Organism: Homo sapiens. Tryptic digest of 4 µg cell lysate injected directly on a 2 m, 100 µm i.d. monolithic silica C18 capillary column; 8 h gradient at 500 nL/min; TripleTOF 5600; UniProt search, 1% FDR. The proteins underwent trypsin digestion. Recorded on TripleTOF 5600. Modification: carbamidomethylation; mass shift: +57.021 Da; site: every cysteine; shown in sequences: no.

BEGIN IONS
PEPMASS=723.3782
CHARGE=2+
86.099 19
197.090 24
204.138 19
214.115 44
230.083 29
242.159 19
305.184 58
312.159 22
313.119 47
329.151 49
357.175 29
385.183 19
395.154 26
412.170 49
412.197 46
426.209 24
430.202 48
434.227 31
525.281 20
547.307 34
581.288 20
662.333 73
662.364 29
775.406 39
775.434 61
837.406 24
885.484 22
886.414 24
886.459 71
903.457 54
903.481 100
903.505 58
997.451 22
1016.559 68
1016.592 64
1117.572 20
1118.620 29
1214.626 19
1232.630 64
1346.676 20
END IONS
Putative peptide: VNDTIQIDLETGK - very high
Modifications: none
Calculated monoisotopic mass: 1444.7409 Da
Mass error: +0.6 ppm
Share of listed intensity explained: 54%
Bonds covered: 11 of 12
Species: Homo sapiens
Stretches of unproven order: G12-K13
Interpreted peaks:
y2: 204.138
y3: 305.184
y4: 434.227
y5: 547.307
y6: 662.333
y7: 775.406
y8: 903.481
y9: 1016.559
y11: 1232.630
y12: 1346.676
b2: 214.115
b3: 329.151
b4: 430.202
y8-H2O: 885.484
y8-NH3: 886.459
y11-H2O: 1214.626
b2-NH3: 197.090
internal QID: 357.175
Imm-L/I: 86.099